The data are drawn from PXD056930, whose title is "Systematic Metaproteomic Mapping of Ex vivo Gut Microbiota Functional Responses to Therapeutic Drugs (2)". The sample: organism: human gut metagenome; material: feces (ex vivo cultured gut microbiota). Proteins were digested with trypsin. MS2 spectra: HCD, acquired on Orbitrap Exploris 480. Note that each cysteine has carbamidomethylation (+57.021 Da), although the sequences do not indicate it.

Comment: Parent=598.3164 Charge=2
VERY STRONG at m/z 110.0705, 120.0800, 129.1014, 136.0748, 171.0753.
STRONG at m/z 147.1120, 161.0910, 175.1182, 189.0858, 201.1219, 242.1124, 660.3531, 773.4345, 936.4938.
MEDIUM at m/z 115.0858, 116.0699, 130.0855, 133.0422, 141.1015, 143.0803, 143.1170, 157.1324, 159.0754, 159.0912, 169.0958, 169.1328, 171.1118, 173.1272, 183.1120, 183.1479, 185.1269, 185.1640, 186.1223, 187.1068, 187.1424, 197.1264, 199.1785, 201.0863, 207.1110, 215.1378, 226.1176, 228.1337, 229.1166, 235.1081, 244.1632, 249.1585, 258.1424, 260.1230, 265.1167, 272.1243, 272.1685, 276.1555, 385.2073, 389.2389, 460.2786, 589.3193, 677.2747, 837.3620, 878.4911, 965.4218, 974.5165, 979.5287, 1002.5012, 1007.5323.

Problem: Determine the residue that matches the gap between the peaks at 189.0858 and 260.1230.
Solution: Gap of 71.0372 observed, consistent with residue mass 71.0371 for alanine (A).

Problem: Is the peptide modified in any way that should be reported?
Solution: No modification to report.

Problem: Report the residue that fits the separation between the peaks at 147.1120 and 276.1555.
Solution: Gap 129.0435: glutamate (E), residue mass 129.0426.

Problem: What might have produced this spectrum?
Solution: TSAYLAEALEK
Assignment confidence: 99%

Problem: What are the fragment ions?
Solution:
147.1120,y1
276.1555,y2
389.2389,y3
460.2786,y4
589.3193,y5
660.3531,y6
773.4345,y7
936.4938,y8
1007.5323,y9
189.0858,b2
260.1230,b3
129.1014,y1-H2O
130.0855,y1-NH3
258.1424,y2-H2O
171.0753,b2-H2O
242.1124,b3-H2O
161.0910,a2
157.1324,int LA-CO
159.0754,int SA
185.1269,int LA
201.0863,int AE
207.1110,int AY-CO
235.1081,int AY
272.1243,int AEA
385.2073,int LAEA
136.0748,Imm-Y

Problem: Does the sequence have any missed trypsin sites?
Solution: Zero missed sites.

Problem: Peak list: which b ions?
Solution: b2 and b3.

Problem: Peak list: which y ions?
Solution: y1, y2, y3, y4, y5, y6, y7, y8 and y9.

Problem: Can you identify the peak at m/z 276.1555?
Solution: Peak at m/z 276.1555, assigned y2: the last 2 residues (EK), charge 1+.